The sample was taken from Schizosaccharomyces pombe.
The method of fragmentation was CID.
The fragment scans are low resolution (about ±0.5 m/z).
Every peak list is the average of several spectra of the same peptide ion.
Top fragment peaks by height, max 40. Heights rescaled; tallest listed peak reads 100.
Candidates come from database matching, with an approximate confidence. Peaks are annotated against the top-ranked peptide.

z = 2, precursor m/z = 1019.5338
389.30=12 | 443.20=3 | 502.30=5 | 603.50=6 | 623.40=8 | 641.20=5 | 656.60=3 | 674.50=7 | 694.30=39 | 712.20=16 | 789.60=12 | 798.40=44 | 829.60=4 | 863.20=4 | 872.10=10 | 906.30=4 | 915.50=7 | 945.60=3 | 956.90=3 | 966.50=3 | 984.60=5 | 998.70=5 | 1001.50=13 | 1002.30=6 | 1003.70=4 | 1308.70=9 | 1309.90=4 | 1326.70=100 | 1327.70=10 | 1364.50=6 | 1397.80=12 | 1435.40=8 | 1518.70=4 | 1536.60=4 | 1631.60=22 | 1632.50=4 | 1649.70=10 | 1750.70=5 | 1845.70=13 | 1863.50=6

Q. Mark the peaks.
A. 389.30 y_3; 443.20 b_4; 502.30 y_4; 603.50 y_5; 623.40 b_6-H2O; 641.20 b_6; 674.50 y_6; 694.30 b_7-H2O; 712.20 b_7; 789.60 y_15-H2O++; 798.40 y_15++; 872.10 y_16++; 915.50 y_17++; 1308.70 y_12-H2O; 1326.70 y_12; 1327.70 y_12 iso1; 1364.50 b_13; 1397.80 y_13; 1435.40 b_14; 1518.70 b_15-H2O; 1536.60 b_15; 1631.60 b_16-H2O; 1632.50 b_16-H2O iso1; 1649.70 b_16; 1750.70 b_17; 1845.70 b_18-H2O

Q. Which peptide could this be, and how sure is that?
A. Q(-17.03)PSFPTAPAQNEIATLTIR, probability 0.99

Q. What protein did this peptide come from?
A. Carbamoyl phosphate synthase arginine-specific small chain (arg5, O60060), residues 33 to 51.

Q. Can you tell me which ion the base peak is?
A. m/z 1326.70 = y_12; the last 12 residues (PAQNEIATLTIR), charge 1+.